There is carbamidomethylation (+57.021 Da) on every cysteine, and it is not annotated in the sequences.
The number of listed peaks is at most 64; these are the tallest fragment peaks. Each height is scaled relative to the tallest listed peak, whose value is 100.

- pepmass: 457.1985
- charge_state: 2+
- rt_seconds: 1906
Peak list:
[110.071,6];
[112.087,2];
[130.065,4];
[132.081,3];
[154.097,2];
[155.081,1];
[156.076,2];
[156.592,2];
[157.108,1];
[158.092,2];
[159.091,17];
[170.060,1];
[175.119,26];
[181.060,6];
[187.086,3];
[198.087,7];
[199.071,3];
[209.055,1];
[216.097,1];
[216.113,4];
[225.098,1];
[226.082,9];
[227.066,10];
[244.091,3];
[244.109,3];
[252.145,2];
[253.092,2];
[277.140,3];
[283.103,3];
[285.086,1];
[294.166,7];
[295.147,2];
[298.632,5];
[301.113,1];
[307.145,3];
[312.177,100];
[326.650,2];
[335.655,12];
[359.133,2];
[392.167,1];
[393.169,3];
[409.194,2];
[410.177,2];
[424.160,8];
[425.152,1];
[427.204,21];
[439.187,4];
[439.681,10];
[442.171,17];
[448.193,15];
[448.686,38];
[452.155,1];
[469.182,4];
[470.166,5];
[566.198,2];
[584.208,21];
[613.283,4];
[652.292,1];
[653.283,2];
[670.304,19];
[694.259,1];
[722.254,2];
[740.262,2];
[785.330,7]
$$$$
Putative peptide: QDGWDHR
Conf.: confident, 99%
Alternative assignments: none found
Share of listed intensity explained: 80%
Bonds covered: 6 of 6
Measured neutral mass: 912.382 Da
Residues the ladder does not order: none
Identified fragments: 175.12 y1, 312.18 y2, 427.20 y3, 613.28 y4, 307.15 y4^2+, 670.30 y5, 335.66 y5^2+, 785.33 y6, 393.17 y6^2+, 244.09 b2, 301.11 b3, 157.11 y1-H2O, 158.09 y1-NH3, 294.17 y2-H2O, 295.15 y2-NH3, 409.19 y3-H2O, 410.18 y3-NH3, 298.63 y4-NH3^2+, 652.29 y5-H2O, 653.28 y5-NH3, 326.65 y5-H2O^2+, 226.08 b2-H2O, 227.07 b2-NH3, 283.10 b3-H2O, 469.18 b4-H2O, 470.17 b4-NH3, 584.21 b5-H2O, 722.25 b6-NH3, 216.10 a2, 448.19 prec-H2O^2+, 448.69 prec-NH3^2+, 216.11 int GW-CO, 225.10 int DH-CO, 244.11 int GW, 253.09 int DH, 359.13 int DGW, 110.07 Imm-H, 112.09 Imm-R-NH3, 159.09 Imm-W

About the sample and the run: The sample analysed here came from Homo sapiens. Dissociation method: HCD.